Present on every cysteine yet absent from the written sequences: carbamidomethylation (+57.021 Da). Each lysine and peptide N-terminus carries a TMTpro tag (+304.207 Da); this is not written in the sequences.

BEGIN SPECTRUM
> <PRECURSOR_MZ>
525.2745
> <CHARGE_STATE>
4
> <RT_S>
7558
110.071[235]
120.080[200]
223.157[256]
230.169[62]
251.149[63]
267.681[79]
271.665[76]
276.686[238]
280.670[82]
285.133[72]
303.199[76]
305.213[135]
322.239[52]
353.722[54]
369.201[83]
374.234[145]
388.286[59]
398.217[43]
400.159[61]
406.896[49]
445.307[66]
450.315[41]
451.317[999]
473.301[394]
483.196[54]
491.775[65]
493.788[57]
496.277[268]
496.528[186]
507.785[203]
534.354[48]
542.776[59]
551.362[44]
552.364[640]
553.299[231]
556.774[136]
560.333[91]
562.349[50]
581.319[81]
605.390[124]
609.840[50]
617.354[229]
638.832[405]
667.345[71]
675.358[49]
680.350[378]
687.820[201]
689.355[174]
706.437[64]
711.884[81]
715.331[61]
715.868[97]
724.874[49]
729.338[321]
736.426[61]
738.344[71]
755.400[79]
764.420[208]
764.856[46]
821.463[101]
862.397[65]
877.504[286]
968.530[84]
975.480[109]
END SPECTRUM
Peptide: S(+79.97)VSGFLHFDTATK
Match confidence: high, 98%
Lower-ranked matches: none close
PTMs: phosphorylation on S1
Matched intensity: 72%
Cleavages seen: 8 of 12
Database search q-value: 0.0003
Order taken from the database: S1-G4, F8-D9
Marked peaks:
m/z 110.071: immonium H
m/z 120.080: immonium F
m/z 251.149: internal LH
m/z 267.681: y2-H2O 2+
m/z 276.686: y2 2+
m/z 285.133: internal HF
m/z 303.199: y3-H2O 2+
m/z 305.213: intact tag
m/z 353.722: y4-H2O 2+
m/z 398.217: internal FLH
m/z 400.159: internal HFD
m/z 451.317: y1
m/z 473.301: b2-H3PO4
m/z 507.785: b7-H3PO4 2+
m/z 534.354: y2-H2O
m/z 552.364: y2
m/z 553.299: y7-H2O 2+
m/z 556.774: b7 2+
m/z 560.333: b3-H3PO4
m/z 581.319: b8-H3PO4 2+
m/z 605.390: y3-H2O
m/z 609.840: y8-H2O 2+
m/z 617.354: b4-H3PO4
m/z 638.832: b9-H3PO4 2+
m/z 687.820: b9 2+
m/z 689.355: b10-H3PO4 2+
m/z 706.437: y4-H2O
m/z 711.884: y10-H2O 2+
m/z 715.331: b4
m/z 724.874: b11-H3PO4 2+
m/z 729.338: b10-H2O 2+
m/z 738.344: b10 2+
m/z 755.400: y11-H2O 2+
m/z 764.856: b11-H2O 2+
m/z 821.463: y5-H2O
m/z 862.397: b5
m/z 877.504: b6-H3PO4
m/z 968.530: y6-H2O
m/z 975.480: b6

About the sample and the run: Sample details: fraction: 6. Proteins were subjected to digestion with trypsin. Fragmentation was done with HCD.